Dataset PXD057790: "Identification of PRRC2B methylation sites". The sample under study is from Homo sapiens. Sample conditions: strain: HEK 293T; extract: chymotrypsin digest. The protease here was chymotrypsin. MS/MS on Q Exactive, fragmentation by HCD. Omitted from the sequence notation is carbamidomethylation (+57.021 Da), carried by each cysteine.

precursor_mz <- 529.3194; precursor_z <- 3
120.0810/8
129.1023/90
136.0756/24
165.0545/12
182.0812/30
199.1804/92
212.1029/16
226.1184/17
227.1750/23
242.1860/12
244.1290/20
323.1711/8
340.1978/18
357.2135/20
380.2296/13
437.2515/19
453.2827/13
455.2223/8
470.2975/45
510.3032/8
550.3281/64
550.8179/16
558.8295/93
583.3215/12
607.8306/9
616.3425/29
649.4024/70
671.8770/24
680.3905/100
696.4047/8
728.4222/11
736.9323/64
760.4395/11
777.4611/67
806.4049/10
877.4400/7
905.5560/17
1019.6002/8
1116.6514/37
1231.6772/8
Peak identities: 182.0812 -> y1 +Y, 437.2515 -> y3 +RV, 649.4024 -> y5 +VI, 777.4611 -> y6 +Q, 905.5560 -> y7 +K, 453.2827 -> y7++, 1019.6002 -> y8 +N, 510.3032 -> y8++, 1116.6514 -> y9 +P, 558.8295 -> y9++, 1231.6772 -> y10 +D, 616.3425 -> y10++, 680.3905 -> y11++ +K, 736.9323 -> y12++ +L, 227.1750 -> b2 +IL, 470.2975 -> b4 +KD, 760.4395 -> y6-NH3, 607.8306 -> y10-NH3++, 671.8770 -> y11-NH3++, 728.4222 -> y12-NH3++, 199.1804 -> a2, 212.1029 -> internal PN, 242.1860 -> internal LK, 244.1290 -> internal KD, 340.1978 -> internal PNK, 357.2135 -> internal LKD, 455.2223 -> internal KDPN, 136.0756 -> imm Y
Plausible peptides:
- ILKDPNKQVIRVY 0.99
Formula: C73H124N20O19
Mass error: +0.8 ppm
Protein's organism: Homo sapiens
Precursor neutral mass: 1584.936 Da
Order not fixed by the main ion series: V9-I10, R11-V12